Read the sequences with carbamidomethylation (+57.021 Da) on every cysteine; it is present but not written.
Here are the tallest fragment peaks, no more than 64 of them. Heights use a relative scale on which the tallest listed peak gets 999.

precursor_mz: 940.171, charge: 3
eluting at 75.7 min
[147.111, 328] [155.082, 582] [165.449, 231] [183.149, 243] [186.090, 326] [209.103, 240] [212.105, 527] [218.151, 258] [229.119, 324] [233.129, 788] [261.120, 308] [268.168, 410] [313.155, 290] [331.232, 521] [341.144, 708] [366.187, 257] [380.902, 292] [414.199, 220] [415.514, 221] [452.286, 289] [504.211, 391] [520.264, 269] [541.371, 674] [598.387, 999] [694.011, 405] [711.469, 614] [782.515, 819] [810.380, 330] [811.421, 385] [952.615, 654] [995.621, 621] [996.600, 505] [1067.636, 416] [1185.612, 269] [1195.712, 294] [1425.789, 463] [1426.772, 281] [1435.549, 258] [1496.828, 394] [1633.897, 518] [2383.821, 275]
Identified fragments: y1+ at 147.111; y2+ at 218.151; y3+ at 331.232; y5+ at 541.371; y6+ at 598.387; y7+ at 711.469; y8+ at 782.515; y10+ at 952.615; y11+ at 1067.636; y13+ at 1195.712; y15+ at 1425.789; y16+ at 1496.828; y17+ at 1633.897; b2+ at 261.120; b5+ at 504.211; b11+ at 1185.612; a2+ at 233.129; PG internal at 155.082; HA internal at 209.103; ID internal at 229.119; PGGE internal at 341.144
Possible sequences: {"YPGGEIDLQIVHATEGADGIALGPLLAK": "99%"}
Molecular formula: C127H204N32O40
Calculated mass: 2817.4913 Da
Matched intensity: 61%
Protein: Citrate synthase 1 (gltA2, P9WPD5)
Residues whose order the peaks leave open: Y1-P2, G3-E5, I6-V11, T14-E15, G16-A17, G19-I20, P24-L25

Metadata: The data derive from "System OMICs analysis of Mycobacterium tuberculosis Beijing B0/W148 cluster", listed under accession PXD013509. Organism(s): Mycobacterium tuberculosis. Cells grown statically in Middlebrook 7H9 with OADC, bead-beating lysis, SDS/DTT, 1D SDS-PAGE, in-gel trypsin digestion (fractionated or total load), C18 cleanup; nano-LC C18 with Q Exactive HF, data-dependent top-25 HCD. The digest was prepared with trypsin.